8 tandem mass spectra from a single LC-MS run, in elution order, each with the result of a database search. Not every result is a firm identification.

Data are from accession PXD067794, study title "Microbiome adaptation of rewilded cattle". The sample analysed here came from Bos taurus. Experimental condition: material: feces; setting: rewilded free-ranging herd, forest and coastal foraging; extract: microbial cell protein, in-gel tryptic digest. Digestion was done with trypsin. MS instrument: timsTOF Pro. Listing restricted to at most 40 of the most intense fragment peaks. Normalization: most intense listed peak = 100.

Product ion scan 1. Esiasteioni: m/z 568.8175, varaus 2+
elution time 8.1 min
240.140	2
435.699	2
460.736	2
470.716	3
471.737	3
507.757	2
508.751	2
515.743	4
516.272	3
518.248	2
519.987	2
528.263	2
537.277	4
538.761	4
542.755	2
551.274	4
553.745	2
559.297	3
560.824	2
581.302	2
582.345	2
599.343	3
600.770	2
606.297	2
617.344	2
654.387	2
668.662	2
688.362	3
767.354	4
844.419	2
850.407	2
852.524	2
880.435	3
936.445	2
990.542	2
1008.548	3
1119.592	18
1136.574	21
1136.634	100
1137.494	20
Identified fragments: y6 = 767.35 | y7 +I = 880.44 | y8 +K = 1008.55 | b5 = 599.34 | b8 +YVE = 990.54 | parent = 1136.63
Peptide: KKINDYVEK
Reliability: 70%

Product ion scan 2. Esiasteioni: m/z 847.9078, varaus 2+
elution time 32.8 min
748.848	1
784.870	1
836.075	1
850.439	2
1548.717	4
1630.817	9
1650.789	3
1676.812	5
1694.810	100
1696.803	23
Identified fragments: no ion series assigned
Peptide: unknown

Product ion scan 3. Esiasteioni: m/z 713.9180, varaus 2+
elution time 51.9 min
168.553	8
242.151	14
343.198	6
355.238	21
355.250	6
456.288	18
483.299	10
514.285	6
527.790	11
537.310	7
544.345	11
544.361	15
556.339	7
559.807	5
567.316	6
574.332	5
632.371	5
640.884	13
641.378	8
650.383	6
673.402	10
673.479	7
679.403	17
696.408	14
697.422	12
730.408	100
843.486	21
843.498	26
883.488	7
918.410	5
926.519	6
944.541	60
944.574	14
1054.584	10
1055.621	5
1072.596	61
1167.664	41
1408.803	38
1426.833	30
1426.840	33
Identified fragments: no ion series assigned
Peptide: no peptide assigned

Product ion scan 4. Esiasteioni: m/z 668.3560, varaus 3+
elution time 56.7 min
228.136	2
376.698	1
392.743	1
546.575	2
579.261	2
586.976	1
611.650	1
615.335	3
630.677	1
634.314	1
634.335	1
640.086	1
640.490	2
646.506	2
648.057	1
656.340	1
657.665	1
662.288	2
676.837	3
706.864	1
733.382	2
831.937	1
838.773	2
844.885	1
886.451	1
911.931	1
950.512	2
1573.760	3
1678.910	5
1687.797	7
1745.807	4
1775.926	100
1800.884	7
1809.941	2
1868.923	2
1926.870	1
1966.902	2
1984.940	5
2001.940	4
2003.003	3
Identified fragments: no ion series assigned
Peptide: no confident match

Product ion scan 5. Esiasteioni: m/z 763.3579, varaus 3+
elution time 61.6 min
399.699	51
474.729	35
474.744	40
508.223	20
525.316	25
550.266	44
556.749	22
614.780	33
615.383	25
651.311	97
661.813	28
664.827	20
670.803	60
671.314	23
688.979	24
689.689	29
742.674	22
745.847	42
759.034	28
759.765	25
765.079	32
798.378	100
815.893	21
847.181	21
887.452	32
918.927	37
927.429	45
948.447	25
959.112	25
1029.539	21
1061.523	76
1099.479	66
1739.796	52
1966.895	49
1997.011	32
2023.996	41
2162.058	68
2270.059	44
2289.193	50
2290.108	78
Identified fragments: no ion series assigned
Peptide: none found

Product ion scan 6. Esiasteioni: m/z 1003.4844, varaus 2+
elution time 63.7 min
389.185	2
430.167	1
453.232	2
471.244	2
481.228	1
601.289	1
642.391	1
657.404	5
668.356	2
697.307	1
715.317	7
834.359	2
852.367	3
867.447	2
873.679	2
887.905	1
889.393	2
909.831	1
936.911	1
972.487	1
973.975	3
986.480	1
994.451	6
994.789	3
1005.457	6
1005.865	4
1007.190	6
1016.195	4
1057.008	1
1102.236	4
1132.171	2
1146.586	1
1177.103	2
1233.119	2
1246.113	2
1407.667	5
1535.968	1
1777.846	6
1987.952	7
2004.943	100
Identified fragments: no ion series assigned
Peptide: not identified

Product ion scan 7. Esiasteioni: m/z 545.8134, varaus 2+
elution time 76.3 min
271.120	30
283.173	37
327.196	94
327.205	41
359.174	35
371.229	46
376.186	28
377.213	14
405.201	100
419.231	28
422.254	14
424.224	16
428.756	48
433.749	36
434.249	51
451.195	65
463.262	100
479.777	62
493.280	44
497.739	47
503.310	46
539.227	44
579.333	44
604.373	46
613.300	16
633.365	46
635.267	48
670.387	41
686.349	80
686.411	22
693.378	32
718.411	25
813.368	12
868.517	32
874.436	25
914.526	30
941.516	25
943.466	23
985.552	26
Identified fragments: no ion series assigned
Peptide: no peptide assigned

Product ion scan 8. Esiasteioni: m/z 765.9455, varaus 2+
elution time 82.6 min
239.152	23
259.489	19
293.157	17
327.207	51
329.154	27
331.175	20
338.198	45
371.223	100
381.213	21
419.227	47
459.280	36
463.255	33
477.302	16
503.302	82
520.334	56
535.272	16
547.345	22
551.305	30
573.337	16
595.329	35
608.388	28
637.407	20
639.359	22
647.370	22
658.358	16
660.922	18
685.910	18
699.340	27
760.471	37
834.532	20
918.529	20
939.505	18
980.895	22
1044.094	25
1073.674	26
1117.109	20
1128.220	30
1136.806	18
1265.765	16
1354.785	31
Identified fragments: no ion series assigned
Peptide: not identified